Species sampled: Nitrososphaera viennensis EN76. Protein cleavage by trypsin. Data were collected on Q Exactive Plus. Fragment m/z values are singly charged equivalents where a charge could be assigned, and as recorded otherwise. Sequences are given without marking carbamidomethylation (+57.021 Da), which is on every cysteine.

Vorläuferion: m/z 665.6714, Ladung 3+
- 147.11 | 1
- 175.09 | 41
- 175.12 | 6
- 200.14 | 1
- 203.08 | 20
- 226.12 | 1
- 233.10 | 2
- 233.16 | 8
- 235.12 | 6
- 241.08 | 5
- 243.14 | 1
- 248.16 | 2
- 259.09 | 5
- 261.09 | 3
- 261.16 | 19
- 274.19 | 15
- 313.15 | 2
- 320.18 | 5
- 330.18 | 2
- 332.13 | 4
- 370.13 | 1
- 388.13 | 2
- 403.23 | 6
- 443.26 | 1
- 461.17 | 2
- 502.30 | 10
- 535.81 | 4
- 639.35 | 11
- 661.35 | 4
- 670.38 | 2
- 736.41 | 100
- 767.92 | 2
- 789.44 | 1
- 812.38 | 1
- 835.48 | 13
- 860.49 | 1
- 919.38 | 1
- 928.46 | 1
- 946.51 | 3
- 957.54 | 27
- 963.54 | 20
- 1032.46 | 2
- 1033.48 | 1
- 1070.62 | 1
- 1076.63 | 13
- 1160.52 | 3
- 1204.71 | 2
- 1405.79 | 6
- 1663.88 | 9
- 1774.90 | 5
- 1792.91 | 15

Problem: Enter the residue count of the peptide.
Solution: Its length is 17 residues.

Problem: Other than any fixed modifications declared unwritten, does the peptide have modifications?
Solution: None to report.

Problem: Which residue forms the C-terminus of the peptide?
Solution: Arginine (R)

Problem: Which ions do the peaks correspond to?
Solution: 175.12 y(1); 274.19 y(2); 403.23 y(3); 502.30 y(4); 639.35 y(5); 320.18 y(5)^2; 736.41 y(6); 835.48 y(7); 963.54 y(8); 1076.63 y(9); 1204.71 y(10); 1405.79 y(12); 767.92 y(13)^2; 1663.88 y(14); 1792.91 y(15); 203.08 b(2); 332.13 b(3); 461.17 b(4); 919.38 b(8); 1032.46 b(9); 1160.52 b(10); 946.51 y(8)-NH3; 1774.90 y(15)-H2O; 175.09 a(2); 233.10 internal-ME-CO; 235.12 internal-PH; 241.08 internal-EE-H2O; 243.14 internal-NK; 259.09 internal-EE; 261.09 internal-ME; 330.18 internal-SNK; 370.13 internal-EEE-H2O; 388.13 internal-EEE; 443.26 internal-SNKI

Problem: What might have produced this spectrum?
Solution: AMEEESNKIQVPHVEVR, confident, 99%

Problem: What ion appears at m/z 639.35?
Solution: m/z 639.35: y(5), the last 5 residues (HVEVR), charge 1+.

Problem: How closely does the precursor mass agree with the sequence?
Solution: The error is +1.6 ppm relative to the theoretical m/z of 665.6703.

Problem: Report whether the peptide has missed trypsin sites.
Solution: 1, on the C-terminal side of K8.